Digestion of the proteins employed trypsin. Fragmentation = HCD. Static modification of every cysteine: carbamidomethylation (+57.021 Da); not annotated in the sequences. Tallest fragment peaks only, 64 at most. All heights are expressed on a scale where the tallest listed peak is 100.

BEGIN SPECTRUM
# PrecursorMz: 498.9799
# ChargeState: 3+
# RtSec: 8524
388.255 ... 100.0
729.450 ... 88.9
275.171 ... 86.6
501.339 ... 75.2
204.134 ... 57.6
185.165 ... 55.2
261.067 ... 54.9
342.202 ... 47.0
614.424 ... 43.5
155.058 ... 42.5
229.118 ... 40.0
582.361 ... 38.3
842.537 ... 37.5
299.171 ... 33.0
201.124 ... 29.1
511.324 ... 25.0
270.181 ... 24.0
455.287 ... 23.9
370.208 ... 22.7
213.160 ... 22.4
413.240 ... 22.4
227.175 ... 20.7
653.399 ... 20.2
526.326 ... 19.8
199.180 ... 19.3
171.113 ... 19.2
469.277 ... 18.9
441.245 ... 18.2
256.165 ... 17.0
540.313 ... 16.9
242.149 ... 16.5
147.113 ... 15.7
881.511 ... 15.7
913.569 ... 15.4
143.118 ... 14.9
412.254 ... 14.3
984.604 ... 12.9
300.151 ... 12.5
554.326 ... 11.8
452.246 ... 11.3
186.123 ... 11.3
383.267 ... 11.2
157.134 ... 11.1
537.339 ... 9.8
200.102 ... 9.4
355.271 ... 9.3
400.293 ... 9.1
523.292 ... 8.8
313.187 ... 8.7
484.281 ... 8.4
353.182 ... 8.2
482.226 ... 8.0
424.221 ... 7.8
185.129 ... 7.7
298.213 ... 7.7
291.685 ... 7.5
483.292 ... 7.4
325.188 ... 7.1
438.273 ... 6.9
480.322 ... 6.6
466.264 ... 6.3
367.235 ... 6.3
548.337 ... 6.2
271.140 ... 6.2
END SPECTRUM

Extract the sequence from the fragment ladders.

The precursor sits at m/z 498.9799 with charge 3+, so the neutral mass is 1493.918 Da.

y series, C-terminal residue first, counted from water plus a proton (19.018):
y1 147.113: +128.095 = K
y2 204.134: +57.021 = G
y3 275.171: +71.037 = A
y4 388.255: +113.084 = L/I
y5 501.339: +113.084 = L/I
y6 614.424: +113.085 = L/I
y7 729.450: +115.026 = D
y8 842.537: +113.087 = L/I
y9 913.569: +71.032 = A
y10 984.604: +71.035 = A
The last y ion falls 510.32 short of MH+, which corresponds to an open gap

b ladder (N-terminus first), start = proton (1.007):
b2 213.160: +212.153 = tentatively L/I + V, order unknown
b3 270.181: +57.021 = G
b4 383.267: +113.086 = L/I
b5 511.324: +128.057 = Q
b6 582.361: +71.037 = A
b7 653.399: +71.038 = A
b9 881.511: +228.112 = tentatively D + L/I, or E + V, or M + P, order unknown

That gives <212.153>GLQAALDLLLAGK; these steps do not settle the rest. Mass does not tell L from I, so L stands for either.

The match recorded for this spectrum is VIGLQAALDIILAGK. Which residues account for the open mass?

The gap of 212.153 is VI, calculated 212.152.
The whole peptide comes to 1493.918 Da, against 1493.918 measured.

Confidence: secure
Interpreted peaks:
- 143.118: internal-IG-CO
- 147.113: y1
- 157.134: internal-AL-CO
- 171.113: internal-IG
- 185.129: internal-AL
- 185.165: a2
- 186.123: y2-H2O
- 199.180: internal-II-CO
- 200.102: internal-QA
- 201.124: internal-LD-CO
- 204.134: y2
- 213.160: b2
- 227.175: internal-II
- 229.118: internal-LD
- 242.149: internal-LQ
- 256.165: internal-AAL
- 270.181: b3
- 271.140: internal-QAA
- 275.171: y3
- 298.213: internal-ILA
- 299.171: internal-GLQ
- 313.187: internal-LQA
- 342.202: internal-LDI
- 355.271: a4
- 370.208: internal-GLQA
- 383.267: b4
- 388.255: y4
- 412.254: internal-IGLQ
- 413.240: internal-ALDI
- 455.287: internal-LDII
- 501.339: y5
- 511.324: b5
- 582.361: b6
- 614.424: y6
- 653.399: b7
- 729.450: y7
- 842.537: y8
- 881.511: b9
- 913.569: y9
- 984.604: y10